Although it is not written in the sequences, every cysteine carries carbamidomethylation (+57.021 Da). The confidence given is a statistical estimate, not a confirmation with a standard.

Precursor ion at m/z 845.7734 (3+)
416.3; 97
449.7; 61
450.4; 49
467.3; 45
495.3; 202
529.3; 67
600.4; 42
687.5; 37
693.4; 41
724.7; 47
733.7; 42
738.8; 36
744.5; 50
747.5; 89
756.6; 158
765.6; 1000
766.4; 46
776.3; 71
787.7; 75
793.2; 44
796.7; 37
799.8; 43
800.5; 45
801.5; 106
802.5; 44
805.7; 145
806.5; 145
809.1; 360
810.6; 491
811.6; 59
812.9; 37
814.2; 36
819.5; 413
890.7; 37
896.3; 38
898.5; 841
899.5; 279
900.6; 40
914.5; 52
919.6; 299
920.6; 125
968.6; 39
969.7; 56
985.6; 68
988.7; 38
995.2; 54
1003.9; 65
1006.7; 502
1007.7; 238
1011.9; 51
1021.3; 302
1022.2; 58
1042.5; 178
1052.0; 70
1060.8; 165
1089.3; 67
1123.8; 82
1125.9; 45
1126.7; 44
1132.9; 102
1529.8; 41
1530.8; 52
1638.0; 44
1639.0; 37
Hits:
  RQPIPTLLSPQDM(+15.99)GSPGGSALGSPR [very high]
Modified residues: oxidation on M13; Error: +2.9 ppm; Share of listed intensity explained: 81%; Backbone bonds with an ion: 16 of 24; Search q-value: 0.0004; Precursor neutral mass: 2534.298 Da
Fragment ions:
  416.3 y4
  467.3 a4
  495.3 b4
  529.3 y5
  600.4 y6
  687.5 y7
  693.4 b6
  744.5 y8
  747.5 b13(2+)
  756.6 y16-H2O(2+)
  765.6 y16(2+)
  801.5 y9
  802.5 y9 13C
  806.5 b7
  809.1 y17(2+)
  810.6 b15-H2O(2+)
  819.5 b15(2+)
  898.5 y10
  899.5 y10 13C
  919.6 b8
  920.6 b8 13C
  985.6 y11
  988.7 b9-H2O
  1006.7 b9
  1007.7 b9 13C
  1021.3 y21(2+)
  1042.5 y12
  1060.8 b21(2+)
  1089.3 b22(2+)
  1123.8 b23-H2O(2+)
  1132.9 b23(2+)
  1529.8 y16
  1638.0 b15
  1639.0 b15 13C

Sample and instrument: Species listed for the study: Mus musculus and Rattus norvegicus. Conditions of this sample: method: Orbitrap Elite, nanoLC-MS/MS, CID top-10, positive; genotype: Noelin-1 knockout; treatment: affinity purification with anti-Noelin-1 antibody (commercial). For digestion, trypsin was used. Fragmented by CID. The fragment scans are low resolution (about ±0.5 m/z).